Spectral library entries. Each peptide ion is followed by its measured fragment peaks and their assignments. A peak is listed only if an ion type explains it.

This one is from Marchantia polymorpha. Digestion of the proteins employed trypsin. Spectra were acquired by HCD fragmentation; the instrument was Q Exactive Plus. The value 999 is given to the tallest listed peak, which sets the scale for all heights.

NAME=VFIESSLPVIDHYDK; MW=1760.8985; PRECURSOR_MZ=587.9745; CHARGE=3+
Mz=120.081 | relInt=945 | label=F immonium
Mz=136.075 | relInt=211 | label=Y immonium
Mz=215.139 | relInt=232 | label=internal IE-CO
Mz=219.149 | relInt=842 | label=a2
Mz=243.133 | relInt=196 | label=internal IE
Mz=247.144 | relInt=520 | label=b2
Mz=493.750 | relInt=401 | label=y8^2+
Mz=562.257 | relInt=177 | label=y4
Mz=790.370 | relInt=188 | label=y6
Mz=889.439 | relInt=124 | label=y7
Mz=986.492 | relInt=999 | label=y8
Mz=1273.643 | relInt=119 | label=y11
ID confidence: 99%

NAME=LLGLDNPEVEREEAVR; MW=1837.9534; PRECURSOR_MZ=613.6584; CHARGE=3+
Mz=102.055 | relInt=15 | label=E immonium
Mz=143.118 | relInt=26 | label=internal LG-CO
Mz=171.113 | relInt=17 | label=internal LG
Mz=175.119 | relInt=56 | label=y1
Mz=199.180 | relInt=342 | label=a2
Mz=201.086 | relInt=13 | label=internal EA
Mz=227.175 | relInt=106 | label=b2
Mz=284.197 | relInt=54 | label=b3
Mz=345.224 | relInt=23 | label=y3
Mz=474.264 | relInt=13 | label=y4
Mz=598.800 | relInt=14 | label=y10-NH3^2+
Mz=607.311 | relInt=94 | label=y10^2+
Mz=655.820 | relInt=16 | label=y11-NH3^2+
Mz=664.332 | relInt=212 | label=y11^2+
Mz=721.846 | relInt=177 | label=y12^2+
Mz=778.388 | relInt=67 | label=y13^2+
Mz=798.390 | relInt=25 | label=y14-NH3^2+
Mz=806.898 | relInt=999 | label=y14^2+
Mz=863.440 | relInt=143 | label=y15^2+
ID confidence: 99%

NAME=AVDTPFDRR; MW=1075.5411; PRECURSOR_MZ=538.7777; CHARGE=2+
Mz=120.080 | relInt=171 | label=F immonium
Mz=143.117 | relInt=294 | label=a2
Mz=171.112 | relInt=193 | label=b2
Mz=175.119 | relInt=503 | label=y1
Mz=331.219 | relInt=292 | label=y2
Mz=345.686 | relInt=146 | label=y5^2+
Mz=360.155 | relInt=146 | label=internal PFD
Mz=396.210 | relInt=999 | label=y6^2+
Mz=576.290 | relInt=192 | label=y4-NH3
ID confidence: 99%

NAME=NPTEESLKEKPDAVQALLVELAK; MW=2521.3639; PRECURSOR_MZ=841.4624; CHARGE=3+
Mz=129.102 | relInt=718 | label=y1-H2O
Mz=130.086 | relInt=202 | label=y1-NH3
Mz=147.112 | relInt=501 | label=y1
Mz=184.107 | relInt=363 | label=a2
Mz=195.076 | relInt=246 | label=b2-NH3
Mz=212.102 | relInt=726 | label=b2
Mz=218.149 | relInt=453 | label=y2
Mz=295.140 | relInt=213 | label=b3-H2O
Mz=313.150 | relInt=218 | label=b3
Mz=331.233 | relInt=373 | label=y3
Mz=424.181 | relInt=226 | label=b4-H2O
Mz=442.192 | relInt=203 | label=b4
Mz=460.276 | relInt=296 | label=y4
Mz=559.344 | relInt=314 | label=y5
Mz=672.428 | relInt=394 | label=y6
Mz=683.897 | relInt=389 | label=y13^2+
Mz=769.888 | relInt=269 | label=b14^2+
Mz=771.097 | relInt=294 | label=y21^3+
Mz=785.512 | relInt=463 | label=y7
Mz=803.447 | relInt=970 | label=y22^3+
Mz=835.458 | relInt=458 | label=p-H2O^3+
Mz=835.787 | relInt=999 | label=p-NH3^3+
Mz=856.548 | relInt=740 | label=y8
Mz=869.442 | relInt=207 | label=b16^2+
Mz=876.513 | relInt=261 | label=y16^2+
Mz=976.575 | relInt=331 | label=y18^2+
Mz=982.520 | relInt=230 | label=b18^2+
Mz=984.606 | relInt=762 | label=y9
Mz=1041.094 | relInt=421 | label=y19^2+
Mz=1083.676 | relInt=224 | label=y10
Mz=1096.583 | relInt=265 | label=b20^2+
Mz=1105.614 | relInt=493 | label=y20^2+
Mz=1154.714 | relInt=245 | label=y11
Mz=1156.137 | relInt=354 | label=y21^2+
Mz=1366.790 | relInt=461 | label=y13
ID confidence: 99%